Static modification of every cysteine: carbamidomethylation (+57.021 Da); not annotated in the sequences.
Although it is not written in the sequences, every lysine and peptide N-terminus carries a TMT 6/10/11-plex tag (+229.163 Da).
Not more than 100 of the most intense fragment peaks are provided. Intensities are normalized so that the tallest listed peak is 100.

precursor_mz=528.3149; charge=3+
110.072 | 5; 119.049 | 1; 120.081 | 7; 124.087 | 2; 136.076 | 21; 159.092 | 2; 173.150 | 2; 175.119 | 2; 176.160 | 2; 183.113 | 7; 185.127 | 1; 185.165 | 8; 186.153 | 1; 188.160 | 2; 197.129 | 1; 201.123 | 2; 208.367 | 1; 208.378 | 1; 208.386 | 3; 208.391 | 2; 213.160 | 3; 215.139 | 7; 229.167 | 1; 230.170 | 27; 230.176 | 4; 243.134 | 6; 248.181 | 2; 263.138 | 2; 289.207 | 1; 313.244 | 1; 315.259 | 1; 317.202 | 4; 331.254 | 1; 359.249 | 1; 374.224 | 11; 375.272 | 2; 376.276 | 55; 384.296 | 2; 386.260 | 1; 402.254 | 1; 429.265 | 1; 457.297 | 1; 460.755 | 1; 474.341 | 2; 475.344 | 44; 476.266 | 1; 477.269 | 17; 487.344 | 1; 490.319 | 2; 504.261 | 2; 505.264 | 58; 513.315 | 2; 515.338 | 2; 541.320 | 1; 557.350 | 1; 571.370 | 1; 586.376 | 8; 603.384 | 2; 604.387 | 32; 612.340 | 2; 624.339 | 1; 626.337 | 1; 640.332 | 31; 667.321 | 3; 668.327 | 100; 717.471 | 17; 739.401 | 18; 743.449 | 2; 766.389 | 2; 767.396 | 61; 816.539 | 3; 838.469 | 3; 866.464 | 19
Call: SGMYVVIEVK (confidence 99%)
Modifications: only the fixed ones
Matched intensity: 86%
Cleavages seen: 9 of 9
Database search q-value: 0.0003
Protein's organism: Homo sapiens
Precursor neutral mass: 1581.923 Da
Order not shown by the fragments: none
Peak labels: 376.276: y1, 475.344: y2, 604.387: y3, 717.471: y4, 816.539: y5, 317.202: b1, 374.224: b2, 505.264: b3, 668.327: b4, 767.396: b5, 866.464: b6, 359.249: y1-17, 586.376: y3-18, 289.207: a1, 477.269: a3, 640.332: a4, 739.401: a5, 838.469: a6, 185.165: int(VI-28), 213.160: int(VI), 215.139: int(IE-28), 243.134: int(IE), 263.138: int(YV), 136.076: imm(Y), 230.170: tag ion

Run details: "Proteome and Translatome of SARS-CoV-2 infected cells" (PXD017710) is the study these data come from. Source organism: Homo sapiens. Proteolysis: trypsin. Run on Q Exactive HF, fragmented with HCD.